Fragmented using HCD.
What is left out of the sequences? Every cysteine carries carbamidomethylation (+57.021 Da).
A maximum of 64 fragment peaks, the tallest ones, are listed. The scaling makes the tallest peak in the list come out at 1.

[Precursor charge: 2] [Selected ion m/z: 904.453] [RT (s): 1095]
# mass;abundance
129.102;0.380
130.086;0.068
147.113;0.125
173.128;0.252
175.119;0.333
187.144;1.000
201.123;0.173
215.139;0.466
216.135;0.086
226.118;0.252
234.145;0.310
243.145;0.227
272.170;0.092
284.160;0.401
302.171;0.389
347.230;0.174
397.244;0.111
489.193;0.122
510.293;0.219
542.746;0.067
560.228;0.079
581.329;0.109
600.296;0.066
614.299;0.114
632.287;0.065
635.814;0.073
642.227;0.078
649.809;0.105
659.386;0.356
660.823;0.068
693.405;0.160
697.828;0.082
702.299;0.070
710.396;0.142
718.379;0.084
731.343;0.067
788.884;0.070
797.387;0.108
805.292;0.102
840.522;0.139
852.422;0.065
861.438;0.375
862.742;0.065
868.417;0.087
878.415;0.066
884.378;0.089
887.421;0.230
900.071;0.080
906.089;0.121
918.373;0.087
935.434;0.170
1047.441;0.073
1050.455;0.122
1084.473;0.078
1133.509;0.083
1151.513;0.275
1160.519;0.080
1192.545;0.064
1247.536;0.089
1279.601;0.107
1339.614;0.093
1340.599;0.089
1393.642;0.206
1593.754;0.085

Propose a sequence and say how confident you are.
TISINKTDGCHAYLSK
Match confidence: 99%

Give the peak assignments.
{"y1": 147.11, "y2": 234.15, "y3": 347.23, "y4": 510.29, "y5": 581.33, "y6": 718.38, "y7": 878.42, "y8": 935.43, "y9": 1050.46, "y10": 1151.51, "y11": 1279.60, "y12": 1393.64, "y14": 1593.75, "y14(2+)": 797.39, "b2": 215.14, "b3": 302.17, "b11(2+)": 614.30, "b12(2+)": 649.81, "b13(2+)": 731.34, "y1-H2O": 129.10, "y1-NH3": 130.09, "y2-H2O": 216.14, "y10-H2O": 1133.51, "y14-NH3(2+)": 788.88, "b3-H2O": 284.16, "b4-H2O": 397.24, "a2": 187.14, "internal-IS-CO": 173.13, "internal-IS": 201.12, "internal-NK": 243.15}